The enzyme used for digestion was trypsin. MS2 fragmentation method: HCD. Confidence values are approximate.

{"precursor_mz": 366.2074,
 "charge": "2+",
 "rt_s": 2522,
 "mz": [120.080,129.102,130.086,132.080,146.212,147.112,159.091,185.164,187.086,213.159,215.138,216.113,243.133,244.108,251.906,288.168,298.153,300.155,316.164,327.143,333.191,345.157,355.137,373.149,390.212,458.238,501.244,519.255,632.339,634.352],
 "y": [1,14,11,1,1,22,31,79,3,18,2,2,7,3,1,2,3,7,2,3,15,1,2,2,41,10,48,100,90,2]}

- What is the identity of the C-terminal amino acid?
  K, that is, lysine.

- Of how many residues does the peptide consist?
  Peptide length = 6 residues.

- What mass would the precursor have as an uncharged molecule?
  730.400 Da, where the mass equals 2 times (m/z − 1.00728).

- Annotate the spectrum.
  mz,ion
519.255,y4
632.339,y5
185.164,a2
501.244,y4-H2O
390.212,y3
159.091,immonium W
147.112,y1
213.159,b2
333.191,y2
129.102,y1-H2O
130.086,y1-NH3
300.155,LEG internal
243.133,LE internal
244.108,GW internal
216.113,GW-CO internal
316.164,y2-NH3
373.149,EGW internal
215.138,LE-CO internal
355.137,EGW-H2O internal

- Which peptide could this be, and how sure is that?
  VLEGWK
Certainty: very strong, 99%

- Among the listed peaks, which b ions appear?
  b2.

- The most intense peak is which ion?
  The ion at m/z 519.255 is y4, corresponding to the last 4 residues (EGWK), charge 1+.

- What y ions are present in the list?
  y1, y2, y3, y4 and y5.

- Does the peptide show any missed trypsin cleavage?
  Missed sites: 0.